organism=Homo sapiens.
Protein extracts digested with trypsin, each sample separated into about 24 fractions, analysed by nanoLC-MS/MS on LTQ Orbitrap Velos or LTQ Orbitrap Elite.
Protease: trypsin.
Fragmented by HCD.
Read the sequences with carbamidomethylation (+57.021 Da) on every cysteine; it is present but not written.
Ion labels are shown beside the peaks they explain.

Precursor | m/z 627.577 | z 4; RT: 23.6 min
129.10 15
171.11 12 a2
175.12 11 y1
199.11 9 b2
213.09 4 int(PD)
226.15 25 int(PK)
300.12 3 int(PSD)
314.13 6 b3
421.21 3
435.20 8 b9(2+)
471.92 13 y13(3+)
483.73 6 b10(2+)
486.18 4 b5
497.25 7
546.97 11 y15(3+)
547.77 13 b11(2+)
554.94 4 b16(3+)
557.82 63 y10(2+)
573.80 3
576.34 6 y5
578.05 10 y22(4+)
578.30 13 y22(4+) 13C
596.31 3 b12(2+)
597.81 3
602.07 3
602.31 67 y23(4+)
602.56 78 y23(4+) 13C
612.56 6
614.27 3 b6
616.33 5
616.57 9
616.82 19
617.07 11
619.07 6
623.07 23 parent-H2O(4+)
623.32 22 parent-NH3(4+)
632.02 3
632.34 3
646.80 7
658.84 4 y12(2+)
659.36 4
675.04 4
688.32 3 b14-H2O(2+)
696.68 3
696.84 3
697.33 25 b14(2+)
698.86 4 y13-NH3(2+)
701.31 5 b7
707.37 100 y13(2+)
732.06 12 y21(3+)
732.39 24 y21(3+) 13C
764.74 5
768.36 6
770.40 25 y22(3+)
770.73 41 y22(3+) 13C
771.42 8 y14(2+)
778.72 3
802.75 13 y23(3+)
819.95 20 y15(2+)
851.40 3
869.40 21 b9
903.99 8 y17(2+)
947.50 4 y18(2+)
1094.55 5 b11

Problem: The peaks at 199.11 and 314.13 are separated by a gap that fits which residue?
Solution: Here the gap is 115.02, a match for aspartate (D) with its residue mass of 115.03.

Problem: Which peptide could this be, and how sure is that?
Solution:
1) TPDGN[Deamidated]KSPAPKPSDLRPGDVSSKR (99%)